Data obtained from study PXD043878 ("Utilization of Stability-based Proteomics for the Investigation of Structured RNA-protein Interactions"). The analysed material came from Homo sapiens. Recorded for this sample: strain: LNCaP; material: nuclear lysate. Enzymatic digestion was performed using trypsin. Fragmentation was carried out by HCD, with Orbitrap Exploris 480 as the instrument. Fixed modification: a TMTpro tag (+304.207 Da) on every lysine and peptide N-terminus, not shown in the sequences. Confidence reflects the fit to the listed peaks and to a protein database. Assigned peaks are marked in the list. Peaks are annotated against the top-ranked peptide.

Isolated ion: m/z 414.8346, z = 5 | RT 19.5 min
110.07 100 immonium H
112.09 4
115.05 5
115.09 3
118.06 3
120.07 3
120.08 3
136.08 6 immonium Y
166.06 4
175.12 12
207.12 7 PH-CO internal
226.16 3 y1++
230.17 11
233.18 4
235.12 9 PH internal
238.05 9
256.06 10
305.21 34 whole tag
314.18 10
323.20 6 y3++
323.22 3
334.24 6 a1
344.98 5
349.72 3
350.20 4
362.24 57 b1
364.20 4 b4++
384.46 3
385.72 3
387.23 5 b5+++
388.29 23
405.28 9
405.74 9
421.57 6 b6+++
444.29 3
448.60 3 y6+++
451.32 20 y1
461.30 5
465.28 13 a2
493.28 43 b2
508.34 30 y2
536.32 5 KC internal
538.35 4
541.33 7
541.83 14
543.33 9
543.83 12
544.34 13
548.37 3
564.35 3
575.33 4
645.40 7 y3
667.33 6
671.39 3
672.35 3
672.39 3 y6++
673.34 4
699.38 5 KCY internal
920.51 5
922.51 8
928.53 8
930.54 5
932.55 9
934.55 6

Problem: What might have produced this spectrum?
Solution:
1. GMPHKCYHGK | confident

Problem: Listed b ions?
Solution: b1, b2, b4, b5 and b6.

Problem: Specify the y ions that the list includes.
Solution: y1, y2, y3 and y6.

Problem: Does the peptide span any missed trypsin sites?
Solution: missed=1; after K5.

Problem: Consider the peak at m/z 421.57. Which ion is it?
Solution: The peak at m/z 421.57 is b6+++: the first 6 residues (GMPHKC), charge 3+.